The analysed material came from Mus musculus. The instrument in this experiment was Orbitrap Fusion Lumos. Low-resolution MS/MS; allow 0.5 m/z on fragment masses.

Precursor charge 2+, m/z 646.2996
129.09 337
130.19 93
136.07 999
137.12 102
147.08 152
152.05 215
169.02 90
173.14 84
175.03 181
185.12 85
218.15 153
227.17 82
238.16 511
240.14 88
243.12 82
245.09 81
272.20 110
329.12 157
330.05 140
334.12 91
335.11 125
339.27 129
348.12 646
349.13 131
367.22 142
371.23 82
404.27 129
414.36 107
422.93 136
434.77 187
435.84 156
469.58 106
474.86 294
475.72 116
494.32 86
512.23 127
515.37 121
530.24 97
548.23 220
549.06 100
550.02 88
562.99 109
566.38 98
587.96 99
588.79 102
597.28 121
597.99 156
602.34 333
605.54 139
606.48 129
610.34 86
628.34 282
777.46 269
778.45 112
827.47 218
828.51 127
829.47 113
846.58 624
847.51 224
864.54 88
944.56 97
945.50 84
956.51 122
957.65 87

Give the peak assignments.
147.08 (y1) | 218.15 (y2) | 515.37 (y5) | 602.34 (y6) | 827.47 (y8) | 414.36 (y8^2) | 956.51 (y9) | 562.99 (y11^2) | 777.46 (b7) | 129.09 (y1-H2O) | 238.16 (b3-H3PO4) | 367.22 (b4-H3PO4) | 597.28 (precursor-H3PO4^2) | 778.45 (b7+i) | 828.51 (y8+i) | 957.65 (y9+i)

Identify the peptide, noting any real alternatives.
S[+79.9663]PAEPKSPAEAK (0.99)

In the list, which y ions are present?
y1, y2, y5, y6, y8, y9 and y11.